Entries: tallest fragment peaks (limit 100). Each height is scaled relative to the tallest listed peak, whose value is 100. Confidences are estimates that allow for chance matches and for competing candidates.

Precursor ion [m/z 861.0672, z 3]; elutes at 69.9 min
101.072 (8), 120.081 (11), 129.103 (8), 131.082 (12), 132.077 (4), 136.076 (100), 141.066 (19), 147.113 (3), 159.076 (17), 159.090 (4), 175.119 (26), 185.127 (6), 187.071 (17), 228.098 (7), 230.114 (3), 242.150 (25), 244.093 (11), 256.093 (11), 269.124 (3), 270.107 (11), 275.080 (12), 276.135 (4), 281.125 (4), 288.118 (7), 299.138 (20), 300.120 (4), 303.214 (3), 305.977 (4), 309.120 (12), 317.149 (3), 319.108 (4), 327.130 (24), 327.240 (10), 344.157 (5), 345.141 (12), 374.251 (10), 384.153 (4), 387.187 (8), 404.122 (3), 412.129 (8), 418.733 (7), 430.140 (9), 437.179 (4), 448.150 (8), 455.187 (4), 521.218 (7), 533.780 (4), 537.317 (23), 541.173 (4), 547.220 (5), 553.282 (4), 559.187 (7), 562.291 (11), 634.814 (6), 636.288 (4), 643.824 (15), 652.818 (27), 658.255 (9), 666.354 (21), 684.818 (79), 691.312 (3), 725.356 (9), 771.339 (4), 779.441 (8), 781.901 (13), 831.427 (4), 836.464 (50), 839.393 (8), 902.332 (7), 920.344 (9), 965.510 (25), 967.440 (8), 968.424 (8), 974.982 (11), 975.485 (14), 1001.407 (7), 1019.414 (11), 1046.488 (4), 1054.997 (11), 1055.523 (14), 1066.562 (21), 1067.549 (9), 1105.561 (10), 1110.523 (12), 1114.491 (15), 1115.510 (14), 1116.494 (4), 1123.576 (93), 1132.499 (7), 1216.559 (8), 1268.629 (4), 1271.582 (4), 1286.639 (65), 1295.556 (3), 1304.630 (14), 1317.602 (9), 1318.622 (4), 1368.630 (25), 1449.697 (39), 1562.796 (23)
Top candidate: ADGTQC(cam)GTEVLYYGTEGLEYAKR - very strong, 99%
Modified residues: carbamidomethylation on C6
Elemental formula: C111H169N29O40S
Precursor mass error: -0.2 ppm
Explained intensity: 64%
Bonds covered: 19 of 22
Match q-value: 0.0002
Protein match: N-acetylmuramoyl-L-alanine amidase (BN1095_330204, A0A031WIX5)
Taxon: Clostridioides difficile
Precursor neutral mass: 2580.180 Da
Peak identities: {"101.072": "immonium Q", "136.076": "immonium Y", "159.076": "a_2", "175.119": "y_1", "187.071": "b_2", "230.114": "internal TQ", "244.093": "b_3", "270.107": "internal GTE-H2O", "288.118": "internal GTE", "303.214": "y_2", "317.149": "a_4", "319.108": "internal C(cam)GT", "327.130": "b_4-H2O", "345.141": "b_4", "374.251": "y_3", "384.153": "internal YYG", "387.187": "internal GTEV", "418.733": "y_7^2", "448.150": "internal C(cam)GTE", "455.187": "b_5-H2O", "533.780": "y_9^2", "537.317": "y_4", "553.282": "y_10-H2O^2", "562.291": "y_10^2", "634.814": "y_11-H2O^2", "643.824": "y_11^2", "666.354": "y_5", "725.356": "y_12^2", "779.441": "y_6", "781.901": "y_13^2", "831.427": "y_14^2", "836.464": "y_7", "902.332": "b_9-H2O", "920.344": "b_9", "965.510": "y_8", "974.982": "y_17^2", "975.485": "y_17^2+i", "1001.407": "b_10-H2O", "1019.414": "b_10", "1046.488": "y_18-NH3^2", "1054.997": "y_18^2", "1066.562": "y_9", "1105.561": "y_10-H2O", "1110.523": "y_19-NH3^2", "1114.491": "b_11-H2O", "1123.576": "y_10", "1132.499": "b_11", "1268.629": "y_11-H2O", "1286.639": "y_11", "1295.556": "b_12", "1449.697": "y_12", "1562.796": "y_13"}

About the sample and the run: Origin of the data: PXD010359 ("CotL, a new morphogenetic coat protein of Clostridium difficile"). Source organism: Clostridioides difficile 630. The digesting enzyme was trypsin. Fragment spectra were generated by HCD and measured on Q Exactive HF.